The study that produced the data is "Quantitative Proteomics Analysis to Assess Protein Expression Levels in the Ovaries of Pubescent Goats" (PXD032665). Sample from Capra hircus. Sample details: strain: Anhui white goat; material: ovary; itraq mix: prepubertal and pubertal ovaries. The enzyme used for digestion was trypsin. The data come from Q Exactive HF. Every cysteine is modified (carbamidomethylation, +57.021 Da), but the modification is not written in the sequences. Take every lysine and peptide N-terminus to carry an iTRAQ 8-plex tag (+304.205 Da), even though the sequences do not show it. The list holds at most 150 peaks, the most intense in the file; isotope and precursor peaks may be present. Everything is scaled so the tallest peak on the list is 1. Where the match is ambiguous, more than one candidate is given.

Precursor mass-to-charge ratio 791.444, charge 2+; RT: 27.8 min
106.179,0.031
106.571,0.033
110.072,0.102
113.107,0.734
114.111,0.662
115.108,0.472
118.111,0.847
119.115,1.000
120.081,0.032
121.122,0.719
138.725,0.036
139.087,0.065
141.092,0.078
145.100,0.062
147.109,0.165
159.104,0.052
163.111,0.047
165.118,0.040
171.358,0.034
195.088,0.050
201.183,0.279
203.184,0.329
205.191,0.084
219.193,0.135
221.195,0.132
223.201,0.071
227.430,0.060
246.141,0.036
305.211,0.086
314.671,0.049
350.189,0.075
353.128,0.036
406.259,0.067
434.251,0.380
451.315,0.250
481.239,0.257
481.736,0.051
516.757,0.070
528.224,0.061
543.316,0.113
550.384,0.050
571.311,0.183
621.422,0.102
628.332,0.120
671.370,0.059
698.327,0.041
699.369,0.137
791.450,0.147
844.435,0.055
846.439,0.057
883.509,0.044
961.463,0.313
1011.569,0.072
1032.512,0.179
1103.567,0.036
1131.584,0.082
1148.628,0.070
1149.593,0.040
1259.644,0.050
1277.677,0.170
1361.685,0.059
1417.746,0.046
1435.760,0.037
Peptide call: EHGAFDAVK
Estimated confidence: 0.99
Runners-up: -
Modified residues: only the fixed ones
Formula: C57[13C]14H112N18[15N]2O20
Theoretical neutral mass: 1580.8772 Da
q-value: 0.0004
Measured neutral mass: 1580.873 Da
Assigned peaks: 119.12 reporter ion; 118.11 reporter ion; 113.11 reporter ion; 121.12 reporter ion; 114.11 reporter ion; 115.11 reporter ion; 434.25 b1+; 961.46 b6+; 481.24 b6++; 451.32 y1+; 571.31 b2+; 1032.51 b7+; 699.37 b4+; 628.33 b3+; 543.32 a2+; 621.42 y3+; 110.07 imm H; 305.21 intact tag; 1131.58 b8+; 350.19 b4++; 1011.57 y7+; 516.76 b7++; 1148.63 y8+; 406.26 a1+; 671.37 a4+; 846.44 b5+; 481.74 b6++ M+1; 550.38 y2+; 195.09 internal HG; 883.51 y5+; 1103.57 a8+